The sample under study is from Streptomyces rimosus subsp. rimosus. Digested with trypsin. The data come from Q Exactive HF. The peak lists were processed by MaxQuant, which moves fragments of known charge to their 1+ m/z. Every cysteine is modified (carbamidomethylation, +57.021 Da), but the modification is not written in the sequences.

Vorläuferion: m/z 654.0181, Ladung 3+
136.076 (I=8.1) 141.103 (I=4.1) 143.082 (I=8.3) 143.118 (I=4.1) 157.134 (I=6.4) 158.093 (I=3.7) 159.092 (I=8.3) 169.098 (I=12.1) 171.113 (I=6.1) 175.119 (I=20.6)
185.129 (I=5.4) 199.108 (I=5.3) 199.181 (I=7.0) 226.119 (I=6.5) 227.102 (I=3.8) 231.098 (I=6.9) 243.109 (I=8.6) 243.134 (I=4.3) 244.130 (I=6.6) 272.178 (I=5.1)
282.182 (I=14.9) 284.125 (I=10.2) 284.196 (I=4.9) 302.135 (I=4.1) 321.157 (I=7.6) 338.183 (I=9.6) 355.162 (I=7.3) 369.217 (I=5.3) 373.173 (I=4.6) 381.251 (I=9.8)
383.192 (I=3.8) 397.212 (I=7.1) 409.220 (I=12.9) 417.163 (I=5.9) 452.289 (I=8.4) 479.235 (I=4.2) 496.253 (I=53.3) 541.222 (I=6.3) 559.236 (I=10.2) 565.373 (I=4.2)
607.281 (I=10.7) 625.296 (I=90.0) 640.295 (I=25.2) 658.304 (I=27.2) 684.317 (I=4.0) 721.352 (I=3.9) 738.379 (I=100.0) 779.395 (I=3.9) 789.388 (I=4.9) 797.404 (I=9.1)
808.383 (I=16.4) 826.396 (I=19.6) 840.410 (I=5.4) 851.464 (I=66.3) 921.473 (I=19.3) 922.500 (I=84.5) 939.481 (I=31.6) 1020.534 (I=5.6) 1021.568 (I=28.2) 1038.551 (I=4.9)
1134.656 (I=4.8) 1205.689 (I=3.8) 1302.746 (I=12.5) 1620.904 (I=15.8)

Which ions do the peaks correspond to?
y1 = 175.119, y2 = 338.183, y3 = 409.220, y4 = 496.253, y5 = 625.296, y6 = 738.379, y7 = 851.464, y8 = 922.500, y9 = 1021.568, y10 = 1134.656, y11 = 1205.689, y12 = 1302.746, b2 = 143.082, b3 = 244.130, b4 = 373.173, b6 = 559.236, b7 = 658.304, b9 = 826.396, b10 = 939.481, b11 = 1038.551, y1-NH3 = 158.093, y2-NH3 = 321.157, y5-H2O = 607.281, y6-NH3 = 721.352, b3-H2O = 226.119, b4-H2O = 355.162, b6-H2O = 541.222, b7-H2O = 640.295, b9-H2O = 808.383, b10-H2O = 921.473, b11-H2O = 1020.534, int PA-CO = 141.103, int VA-CO = 143.118, int AL-CO = 157.134, int PA = 169.098, int VA = 171.113, int AL = 185.129, int TE = 231.098, int IE = 243.134, int PAL = 282.182, int ATE-H2O = 284.125, int ALV = 284.196, int ATE = 302.135, int VPAL = 381.251, int ADVP = 383.192, int TEAD = 417.163, int PALVA = 452.289, int PALVAL = 565.373, Y immonium = 136.076

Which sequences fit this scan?
AATEADVPALVALIESAYR
Estimated probability: 99%

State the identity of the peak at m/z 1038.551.
It is b11 at m/z 1038.551: the first 11 residues (AATEADVPALV), charge 1+.

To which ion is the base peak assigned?
The signal at m/z 738.379 corresponds to y6, namely the last 6 residues (IESAYR), charge 1+.

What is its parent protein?
Acetyltransferase (SRIMR7_34695, A0ABY3ZC00), residues 10 to 28.